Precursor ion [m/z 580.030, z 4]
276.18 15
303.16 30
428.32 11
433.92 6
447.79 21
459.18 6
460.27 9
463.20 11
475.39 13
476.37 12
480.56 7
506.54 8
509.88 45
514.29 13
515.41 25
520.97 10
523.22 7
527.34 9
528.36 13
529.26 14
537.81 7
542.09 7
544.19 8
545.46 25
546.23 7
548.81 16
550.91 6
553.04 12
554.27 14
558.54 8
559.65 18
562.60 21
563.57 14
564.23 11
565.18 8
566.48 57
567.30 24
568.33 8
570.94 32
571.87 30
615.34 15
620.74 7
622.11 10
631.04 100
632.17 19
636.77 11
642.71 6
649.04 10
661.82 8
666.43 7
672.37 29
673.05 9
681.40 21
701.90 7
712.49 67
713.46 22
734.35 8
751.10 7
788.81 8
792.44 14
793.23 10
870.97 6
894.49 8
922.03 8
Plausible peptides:
  FKVTSGNC[+57.0215]YEIYGHDKDQR - 99%
Modified residues: carbamidomethylation on C8; Molecular formula: C100H149N29O33S; Calculated mass: 2316.0593 Da; Intensity explained: 38%; Cleavages seen: 8 of 18; Order taken from the database: F1-K2, V3-N7, G13-D17, Q18-R19
What each peak is: {"b2": 276.18, "y2": 303.16, "y7(2+)": 428.32, "b8(2+)": 447.79, "b4-NH3": 459.18, "y8(2+)": 509.88, "b9(2+) or y4-NH3": 529.26, "y9(2+)": 566.48, "y10(2+)": 631.04, "y11(2+)": 712.49, "b7": 734.35, "y12(2+)": 792.44, "b8": 894.49}

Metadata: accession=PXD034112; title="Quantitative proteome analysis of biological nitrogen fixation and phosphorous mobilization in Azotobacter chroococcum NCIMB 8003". Label-free quantitative proteomics of the free-living diazotroph Azotobacter chroococcum grown under nitrogen-fixing (diazotrophic) and/or phosphorus-mobilizing conditions. Cells were sampled at matched growth and consumption rates to compare proteome changes between conditions. The dataset was later reanalysed to test how statistical methods affect functional enrichment. Conditions of this sample: organism: Azotobacter chroococcum; strain: NCIMB 8003; material: cells. Protease: trypsin. Mass spectrometer Orbitrap Fusion, fragmentation CID. Fragments were measured at unit resolution, so match them within 0.5 m/z.